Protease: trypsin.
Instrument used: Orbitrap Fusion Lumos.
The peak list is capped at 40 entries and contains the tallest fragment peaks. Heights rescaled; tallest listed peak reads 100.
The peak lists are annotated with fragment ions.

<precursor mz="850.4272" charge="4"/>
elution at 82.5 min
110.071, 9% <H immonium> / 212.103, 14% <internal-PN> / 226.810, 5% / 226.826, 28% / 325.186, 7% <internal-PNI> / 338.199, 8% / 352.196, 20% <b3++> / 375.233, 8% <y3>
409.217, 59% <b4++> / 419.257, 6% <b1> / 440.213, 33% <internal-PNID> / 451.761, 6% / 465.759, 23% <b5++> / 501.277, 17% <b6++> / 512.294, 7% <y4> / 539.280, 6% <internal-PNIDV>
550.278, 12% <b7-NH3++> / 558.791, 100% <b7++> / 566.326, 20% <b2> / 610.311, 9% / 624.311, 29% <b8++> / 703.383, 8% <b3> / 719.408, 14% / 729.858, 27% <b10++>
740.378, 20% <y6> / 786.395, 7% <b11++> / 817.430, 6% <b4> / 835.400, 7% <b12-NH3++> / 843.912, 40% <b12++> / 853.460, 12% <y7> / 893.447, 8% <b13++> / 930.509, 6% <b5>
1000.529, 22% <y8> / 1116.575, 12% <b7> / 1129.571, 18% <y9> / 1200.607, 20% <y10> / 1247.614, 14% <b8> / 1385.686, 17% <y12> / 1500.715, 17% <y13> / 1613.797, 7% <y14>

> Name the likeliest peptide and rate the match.
[+304.2071]-NFHNLADMPNIDVIDGQAEFINNHSLR
Posterior probability: 99%
Next best: none found

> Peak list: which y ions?
y3, y4, y6, y7, y8, y9, y10, y12, y13 and y14.

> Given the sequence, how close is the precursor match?
Referenced to the computed m/z of 850.4272, the error is 0.0 ppm.

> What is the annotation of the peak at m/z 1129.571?
That peak, m/z 1129.571, is y9: the last 9 residues (EFINNHSLR), charge 1+.

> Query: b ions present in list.
b1, b2, b3, b4, b5, b6, b7, b8, b10, b11, b12 and b13.